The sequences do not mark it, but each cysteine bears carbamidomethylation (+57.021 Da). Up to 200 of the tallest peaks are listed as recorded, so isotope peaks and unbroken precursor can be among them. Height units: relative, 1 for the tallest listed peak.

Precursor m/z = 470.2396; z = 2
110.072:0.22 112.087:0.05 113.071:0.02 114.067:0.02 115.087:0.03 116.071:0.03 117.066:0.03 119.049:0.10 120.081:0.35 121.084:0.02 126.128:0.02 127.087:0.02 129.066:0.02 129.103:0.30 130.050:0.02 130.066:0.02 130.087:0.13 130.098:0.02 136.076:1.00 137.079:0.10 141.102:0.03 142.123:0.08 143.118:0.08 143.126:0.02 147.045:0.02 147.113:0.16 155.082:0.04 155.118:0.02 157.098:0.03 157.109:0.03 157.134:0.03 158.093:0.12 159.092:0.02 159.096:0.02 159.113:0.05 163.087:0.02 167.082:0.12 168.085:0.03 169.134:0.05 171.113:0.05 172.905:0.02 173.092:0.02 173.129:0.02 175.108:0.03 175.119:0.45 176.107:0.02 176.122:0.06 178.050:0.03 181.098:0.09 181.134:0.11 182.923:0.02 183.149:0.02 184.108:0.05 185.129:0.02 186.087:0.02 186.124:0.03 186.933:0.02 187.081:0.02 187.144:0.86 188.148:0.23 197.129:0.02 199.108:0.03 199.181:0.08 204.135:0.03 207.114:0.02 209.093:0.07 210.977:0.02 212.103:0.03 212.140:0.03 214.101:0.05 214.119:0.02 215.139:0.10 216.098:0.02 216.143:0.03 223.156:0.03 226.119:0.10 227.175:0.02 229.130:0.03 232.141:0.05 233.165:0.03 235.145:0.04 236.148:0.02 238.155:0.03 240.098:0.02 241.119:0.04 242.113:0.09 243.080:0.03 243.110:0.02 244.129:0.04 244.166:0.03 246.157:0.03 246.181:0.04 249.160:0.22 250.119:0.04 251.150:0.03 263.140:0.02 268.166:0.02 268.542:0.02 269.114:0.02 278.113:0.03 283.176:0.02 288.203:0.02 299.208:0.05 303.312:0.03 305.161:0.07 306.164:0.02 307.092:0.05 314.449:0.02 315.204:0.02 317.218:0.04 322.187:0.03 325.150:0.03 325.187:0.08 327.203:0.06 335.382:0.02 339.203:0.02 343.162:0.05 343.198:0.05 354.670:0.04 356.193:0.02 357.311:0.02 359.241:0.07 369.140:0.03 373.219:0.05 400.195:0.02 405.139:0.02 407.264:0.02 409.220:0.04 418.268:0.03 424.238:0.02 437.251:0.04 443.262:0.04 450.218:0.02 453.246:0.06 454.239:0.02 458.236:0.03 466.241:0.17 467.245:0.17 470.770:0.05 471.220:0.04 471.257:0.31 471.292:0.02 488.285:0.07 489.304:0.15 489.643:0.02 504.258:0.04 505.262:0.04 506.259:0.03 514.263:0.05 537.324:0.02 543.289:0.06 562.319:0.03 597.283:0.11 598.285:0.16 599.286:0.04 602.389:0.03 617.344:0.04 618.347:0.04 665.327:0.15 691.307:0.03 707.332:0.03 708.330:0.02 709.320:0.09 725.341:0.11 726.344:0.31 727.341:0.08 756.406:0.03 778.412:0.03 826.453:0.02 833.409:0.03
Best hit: TIQMGSFR
Posterior probability: 99%
Modifications: none | Elemental formula: C40H66N12O12S | Mass error: +0.3 ppm | Protein match: Protein canopy homolog 2 (Cnpy2, Q9QXT0) | Position in protein: 50-57 | Taxon: Mus musculus | Observed mass: 938.465 Da | Stretches of unproven order: T1-I2
Assigned peaks:
y1	175.119
y2	322.187
y3	409.220
y4	466.241
y5	597.283
y6	725.341
b2	215.139
b3	343.198
y1-H2O	157.109
y1-NH3	158.093
y2-NH3	305.161
y6-H2O	707.332
b2-H2O	197.129
b3-H2O	325.187
a2	187.144
a3	315.204
immonium R-NH3	112.087
immonium F	120.081
immonium F isotope	121.084
y1-NH3 isotope	159.096
y1 isotope	176.122
a2 isotope	188.148
b2 isotope	216.143
y2-NH3 isotope	306.164
y6-H2O isotope	708.330

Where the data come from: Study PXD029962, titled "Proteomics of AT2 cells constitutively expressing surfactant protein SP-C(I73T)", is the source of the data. Source organism: Mus musculus. Sample conditions: strain: C57BL/6J; material: isolated lung alveolar type 2 cells; genotype: wild type (WT/CreERT). Digestion was done with trypsin. Acquisition: HCD on Q Exactive HF.